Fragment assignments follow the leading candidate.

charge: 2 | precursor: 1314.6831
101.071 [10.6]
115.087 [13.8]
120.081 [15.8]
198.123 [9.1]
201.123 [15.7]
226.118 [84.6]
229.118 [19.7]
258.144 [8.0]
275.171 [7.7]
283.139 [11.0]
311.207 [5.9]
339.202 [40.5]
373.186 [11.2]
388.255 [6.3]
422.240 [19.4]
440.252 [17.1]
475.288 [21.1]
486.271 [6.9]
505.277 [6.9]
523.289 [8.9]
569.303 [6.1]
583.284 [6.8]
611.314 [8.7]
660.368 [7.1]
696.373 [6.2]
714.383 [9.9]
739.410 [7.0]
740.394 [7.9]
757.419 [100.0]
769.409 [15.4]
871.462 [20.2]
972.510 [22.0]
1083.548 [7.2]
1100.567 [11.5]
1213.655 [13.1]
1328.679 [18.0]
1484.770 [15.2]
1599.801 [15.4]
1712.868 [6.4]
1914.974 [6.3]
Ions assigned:
- 757.419: y7
- 226.118: int(PQ)
- 339.202: int(PQL)
- 972.510: y9
- 475.288: y4
- 871.462: y8
- 229.118: b2
- 1328.679: y12
- 440.252: int(PQLT)
- 120.081: immonium F
- 201.123: a2
- 1599.801: y15
- 1484.770: y14
- 1213.655: y11
- 1100.567: y10
- 373.186: int(FPQ)
- 283.139: int(PGQ)
- 101.071: immonium Q
- 714.383: b6
- 198.123: int(PQ-28)
- 611.314: int(PGQSLQ)
- 258.144: y2-17
- 740.394: y7-17
- 275.171: y2
- 1083.548: y10-17
- 660.368: y6
- 739.410: y7-18
- 486.271: int(FPQL)
- 583.284: b5-18
- 1712.868: y16
- 388.255: y3
- 1914.974: y18
- 696.373: b6-18
Call: EVFPQLTTLDGVDLQTNPGQSLQK
Assignment confidence: very strong
Alternatives: -
Modified residues: none
Molecular formula: C115H186N30O40
Precursor error: +2.8 ppm
Explained intensity: 88%
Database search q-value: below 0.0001
Source protein: Nuclear RNA export factor 2 (nxf2, Q9VV73)
Protein positions: 551-574
Species: Drosophila melanogaster
Observed mass: 2627.352 Da
Order not fixed by the main ion series: E1-V2, F3-L6, G11-V12, G19-Q20, Q23-K24

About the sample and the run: Organism: Drosophila melanogaster. Proteolysis: trypsin. Spectra were recorded on Q Exactive using HCD fragmentation.